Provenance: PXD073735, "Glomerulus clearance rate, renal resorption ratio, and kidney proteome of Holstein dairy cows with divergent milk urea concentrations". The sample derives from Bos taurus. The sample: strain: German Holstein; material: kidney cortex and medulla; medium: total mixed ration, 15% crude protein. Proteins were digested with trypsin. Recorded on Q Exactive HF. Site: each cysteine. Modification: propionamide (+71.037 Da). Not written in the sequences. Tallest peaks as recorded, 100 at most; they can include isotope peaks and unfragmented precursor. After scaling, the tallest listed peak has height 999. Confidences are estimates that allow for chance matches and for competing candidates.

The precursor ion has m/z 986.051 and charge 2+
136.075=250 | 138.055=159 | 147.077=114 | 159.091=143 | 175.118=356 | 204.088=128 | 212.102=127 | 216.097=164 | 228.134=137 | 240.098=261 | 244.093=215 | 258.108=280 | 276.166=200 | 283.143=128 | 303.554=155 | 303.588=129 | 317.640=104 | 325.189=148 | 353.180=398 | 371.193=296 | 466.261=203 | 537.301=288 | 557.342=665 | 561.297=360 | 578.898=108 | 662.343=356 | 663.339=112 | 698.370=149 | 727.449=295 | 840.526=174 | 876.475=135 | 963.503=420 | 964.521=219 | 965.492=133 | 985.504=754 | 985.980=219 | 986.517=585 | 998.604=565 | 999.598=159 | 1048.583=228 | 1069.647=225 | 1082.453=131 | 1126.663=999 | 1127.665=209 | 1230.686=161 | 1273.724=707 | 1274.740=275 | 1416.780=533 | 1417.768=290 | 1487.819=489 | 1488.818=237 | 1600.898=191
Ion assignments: 1126.663 = y12; 1273.724 = y13; 557.342 = y5; 998.604 = y10; 1416.780 = y14; 1487.819 = y15; 353.180 = b3-H2O; 175.118 = y1; 371.193 = b3; 727.449 = y7; 537.301 = b5-H2O; 258.108 = b2; 240.098 = b2-H2O; 1488.818 = y15 13C; 1069.647 = y11; 1127.665 = y12 13C; 466.261 = b4-H2O; 276.166 = y2; 1600.898 = y16; 840.526 = y8; 698.370 = b6
Best hit: EQLLAE[Methyl]FGAGTLGLPALTR (confidence 0.90)
Elemental formula: C89H147N23O27; Calculated monoisotopic mass: 1970.0837 Da; Matched intensity: 53%; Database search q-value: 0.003; Source protein: Epiplakin 1 (EPPK1, A0A3Q1LMV9); Taxon: Bos taurus